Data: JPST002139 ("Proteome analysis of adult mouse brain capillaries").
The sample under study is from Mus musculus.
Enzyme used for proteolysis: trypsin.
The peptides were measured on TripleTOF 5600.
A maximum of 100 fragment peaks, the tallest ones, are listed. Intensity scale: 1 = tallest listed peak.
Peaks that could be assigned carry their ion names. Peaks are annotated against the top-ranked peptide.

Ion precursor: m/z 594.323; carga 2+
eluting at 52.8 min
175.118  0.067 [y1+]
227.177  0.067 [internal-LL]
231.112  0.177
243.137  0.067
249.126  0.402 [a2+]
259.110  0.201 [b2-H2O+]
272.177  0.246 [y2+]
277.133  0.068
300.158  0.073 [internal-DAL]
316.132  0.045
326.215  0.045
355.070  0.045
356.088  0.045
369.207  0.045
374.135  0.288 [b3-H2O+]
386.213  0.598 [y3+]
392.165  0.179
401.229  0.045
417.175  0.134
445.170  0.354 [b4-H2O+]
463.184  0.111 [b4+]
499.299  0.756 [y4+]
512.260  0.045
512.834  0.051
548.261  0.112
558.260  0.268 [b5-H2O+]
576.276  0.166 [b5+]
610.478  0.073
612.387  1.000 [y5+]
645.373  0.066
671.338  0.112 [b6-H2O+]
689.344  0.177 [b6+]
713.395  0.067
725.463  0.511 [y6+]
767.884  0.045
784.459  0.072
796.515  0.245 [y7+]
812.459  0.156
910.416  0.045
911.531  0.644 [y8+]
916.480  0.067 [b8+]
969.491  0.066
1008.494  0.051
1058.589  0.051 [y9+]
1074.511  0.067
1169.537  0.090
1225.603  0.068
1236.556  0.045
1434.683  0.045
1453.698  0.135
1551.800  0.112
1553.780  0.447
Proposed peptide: EFDALLINPR
Match probability: 99%
Molecular formula: C54H86N14O16
Monoisotopic mass: 1186.6346 Da
Intensity explained: 70%
Backbone bonds with an ion: 9 of 9
Taxon: Mus musculus